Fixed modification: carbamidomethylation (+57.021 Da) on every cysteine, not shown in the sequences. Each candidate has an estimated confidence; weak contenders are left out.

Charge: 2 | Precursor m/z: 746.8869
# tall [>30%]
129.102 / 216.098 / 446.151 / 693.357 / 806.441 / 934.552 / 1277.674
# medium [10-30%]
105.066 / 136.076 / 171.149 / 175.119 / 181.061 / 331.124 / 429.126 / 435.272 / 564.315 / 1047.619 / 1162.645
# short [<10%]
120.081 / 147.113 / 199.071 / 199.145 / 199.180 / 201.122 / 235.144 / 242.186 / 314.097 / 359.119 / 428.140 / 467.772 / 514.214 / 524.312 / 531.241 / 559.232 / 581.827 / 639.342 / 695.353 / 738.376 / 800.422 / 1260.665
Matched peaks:
- 175.119: y1
- 435.272: y3
- 564.315: y4
- 693.357: y5
- 806.441: y6
- 467.772: y7^2
- 1047.619: y8
- 524.312: y8^2
- 1162.645: y9
- 581.827: y9^2
- 1277.674: y10
- 639.342: y10^2
- 216.098: b2
- 331.124: b3
- 446.151: b4
- 559.232: b5
- 800.422: b7
- 199.071: b2-NH3
- 314.097: b3-NH3
- 428.140: b4-H2O
- 429.126: b4-NH3
- 531.241: a5
- 738.376: precursor-NH3^2
- 242.186: int(LK)
- 359.119: int(QDD)
- 120.081: immonium F
Candidate: SQDDLKLEEFLR
Reliability: 99%
Other candidates: none close
Modifications: none
Elemental formula: C65H105N17O23
Theoretical neutral mass: 1491.7569 Da
Bonds covered: 9 of 11
Observed mass: 1491.759 Da

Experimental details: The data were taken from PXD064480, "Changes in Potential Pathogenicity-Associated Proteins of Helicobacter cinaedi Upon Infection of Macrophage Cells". organism=Helicobacter cinaedi CCUG 18818 = ATCC BAA-847. The peptides result from digestion with trypsin. Acquisition instrument: Q Exactive HF.